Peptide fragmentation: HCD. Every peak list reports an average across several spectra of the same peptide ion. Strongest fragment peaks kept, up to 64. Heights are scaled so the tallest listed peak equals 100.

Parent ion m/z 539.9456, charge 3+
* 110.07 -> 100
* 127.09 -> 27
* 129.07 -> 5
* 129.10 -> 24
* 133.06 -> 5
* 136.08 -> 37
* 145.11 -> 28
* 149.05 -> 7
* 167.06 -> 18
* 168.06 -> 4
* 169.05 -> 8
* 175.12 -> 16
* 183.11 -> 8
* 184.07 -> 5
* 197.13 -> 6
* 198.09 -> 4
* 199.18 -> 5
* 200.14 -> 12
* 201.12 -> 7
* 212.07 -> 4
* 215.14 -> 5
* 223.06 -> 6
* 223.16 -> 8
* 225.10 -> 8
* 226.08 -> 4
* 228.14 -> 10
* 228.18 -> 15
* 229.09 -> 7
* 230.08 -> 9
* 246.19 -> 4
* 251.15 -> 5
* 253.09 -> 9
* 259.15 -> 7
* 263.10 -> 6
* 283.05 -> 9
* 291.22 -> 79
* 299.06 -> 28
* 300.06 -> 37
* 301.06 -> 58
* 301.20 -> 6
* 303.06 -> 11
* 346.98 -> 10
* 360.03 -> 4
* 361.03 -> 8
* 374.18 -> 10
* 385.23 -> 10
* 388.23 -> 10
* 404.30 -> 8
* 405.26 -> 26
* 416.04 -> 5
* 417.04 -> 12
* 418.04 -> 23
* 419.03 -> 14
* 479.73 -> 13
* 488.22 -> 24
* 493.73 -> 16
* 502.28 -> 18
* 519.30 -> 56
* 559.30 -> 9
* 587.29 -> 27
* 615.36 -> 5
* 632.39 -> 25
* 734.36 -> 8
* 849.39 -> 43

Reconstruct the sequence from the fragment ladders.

Precursor (3+) at m/z 539.9456: neutral mass 1616.815 Da.

y series, read from the C-terminus, beginning at water plus a proton (19.018):
y1 291.22: +272.20 = K(+144.10)
y2 405.26: +114.04 = N
y3 519.30: +114.04 = N
y4 632.39: +113.09 = L/I
From the final y ion to the whole peptide (MH+): 985.43 = residues not identified by this step

b ladder, read from the N-terminal end, beginning with a proton (1.007):
b1 259.15: +258.14 = N with the terminal +144.10
b2 374.18: +115.03 = D
b3 488.22: +114.04 = N
b4 587.29: +99.07 = V
b5 734.36: +147.07 = F
b6 849.39: +115.03 = D

Joining the ladders at b 849.39 and y 632.39: 137.05 = H

The assignment is (itraq4)-NDNVFDHINNK(itraq4), and calculation gives its mass as 1616.815 Da. The masses do not tell L from I, so that choice is not read from the ladders.

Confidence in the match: 0.99
Peak assignments: {"imm. H": 110.07, "intact tag": 145.11, "int(IN-CO)": 200.14, "int(HI-CO)": 223.16, "int(DH-CO)": 225.10, "int(IN)": 228.14, "int(NN)": 229.09, "int(DN)": 230.08, "int(HI)": 251.15, "int(DH)": 253.09, "b1": 259.15, "int(FD)": 263.10, "y1": 291.22, "b2": 374.18, "y5^2": 385.23, "y2-NH3": 388.23, "y2": 405.26, "b3": 488.22, "b7^2": 493.73, "y3-NH3": 502.28, "y3": 519.30, "a4": 559.30, "b4": 587.29, "y4-NH3": 615.36, "y4": 632.39, "b5": 734.36, "b6": 849.39}